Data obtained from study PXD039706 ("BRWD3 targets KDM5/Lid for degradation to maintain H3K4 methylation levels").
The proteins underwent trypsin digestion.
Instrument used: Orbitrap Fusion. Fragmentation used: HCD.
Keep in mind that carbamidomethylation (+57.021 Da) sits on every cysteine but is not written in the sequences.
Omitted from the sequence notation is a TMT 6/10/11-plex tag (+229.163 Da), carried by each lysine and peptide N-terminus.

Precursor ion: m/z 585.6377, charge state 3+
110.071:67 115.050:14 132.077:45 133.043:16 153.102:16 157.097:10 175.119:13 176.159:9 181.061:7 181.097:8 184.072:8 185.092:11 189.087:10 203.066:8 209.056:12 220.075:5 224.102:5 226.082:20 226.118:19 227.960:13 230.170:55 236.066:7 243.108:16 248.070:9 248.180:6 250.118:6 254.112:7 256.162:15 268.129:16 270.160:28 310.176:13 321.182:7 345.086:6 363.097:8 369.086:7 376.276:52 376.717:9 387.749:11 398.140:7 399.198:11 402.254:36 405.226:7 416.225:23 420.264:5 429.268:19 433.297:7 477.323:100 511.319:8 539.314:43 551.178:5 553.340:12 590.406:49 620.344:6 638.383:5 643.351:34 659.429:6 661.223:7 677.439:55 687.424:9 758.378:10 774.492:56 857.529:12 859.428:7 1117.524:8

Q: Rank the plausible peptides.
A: TAHVGGGSTN[Deamidated]GGLPSGR
Confidence in the match: 0.99

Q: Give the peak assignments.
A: 110.071: immonium H | 175.119: y1+ | 230.170: tag ion | 270.160: b3++ | 376.717: b6++ | 399.198: y4-NH3+ | 402.254: b2+ | 405.226: b7++ | 416.225: y4+ | 511.319: a3+ | 539.314: b3+ | 638.383: b4+ | 643.351: y7+ | 758.378: y8+ | 859.428: y9+ | 1117.524: y13+

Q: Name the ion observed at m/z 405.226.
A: At m/z 405.226 the ion is b7++, which denotes the first 7 residues (TAHVGGG), charge 2+.

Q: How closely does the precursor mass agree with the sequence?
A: Since the calculated m/z is 585.6376, the error works out to +0.1 ppm.

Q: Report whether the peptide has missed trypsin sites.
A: The peptide contains none.

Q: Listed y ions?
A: y1, y4, y7, y8, y9 and y13.